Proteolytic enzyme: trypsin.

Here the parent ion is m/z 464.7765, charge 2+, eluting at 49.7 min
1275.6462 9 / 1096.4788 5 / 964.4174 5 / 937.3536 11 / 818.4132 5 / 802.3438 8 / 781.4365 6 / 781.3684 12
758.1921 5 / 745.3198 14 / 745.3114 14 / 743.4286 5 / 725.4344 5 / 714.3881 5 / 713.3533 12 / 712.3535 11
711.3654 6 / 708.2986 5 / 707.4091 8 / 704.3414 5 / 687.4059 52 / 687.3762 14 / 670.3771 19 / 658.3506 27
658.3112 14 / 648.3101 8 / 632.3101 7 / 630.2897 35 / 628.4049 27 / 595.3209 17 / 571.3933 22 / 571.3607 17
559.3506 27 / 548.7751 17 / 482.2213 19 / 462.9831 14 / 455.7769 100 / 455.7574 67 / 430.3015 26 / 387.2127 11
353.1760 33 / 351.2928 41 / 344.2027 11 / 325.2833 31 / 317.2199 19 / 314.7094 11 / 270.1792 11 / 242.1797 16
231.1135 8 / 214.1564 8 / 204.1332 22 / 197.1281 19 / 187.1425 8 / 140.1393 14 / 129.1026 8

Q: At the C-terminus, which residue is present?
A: Residue: lysine (K).

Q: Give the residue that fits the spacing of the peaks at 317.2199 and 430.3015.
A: Measured gap 113.0816 versus residue mass 113.0841: a match to leucine or isoleucine (L/I).

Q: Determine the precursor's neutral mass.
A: 927.538 Da, where the mass equals 2 times (m/z − 1.00728).

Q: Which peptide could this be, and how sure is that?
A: {"QIQEILGK": "99%"}

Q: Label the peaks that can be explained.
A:
y1-H2O	129.1026
y2	204.1332
a2	214.1564
y3	317.2199
y6^2+	344.2027
b3-NH3	353.1760
y4	430.3015
prec-H2O^2+	455.7769
b4-NH3	482.2213
y5	559.3506
y6-NH3	670.3771
y6	687.4059
b6-H2O	707.4091

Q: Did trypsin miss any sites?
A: No site was missed.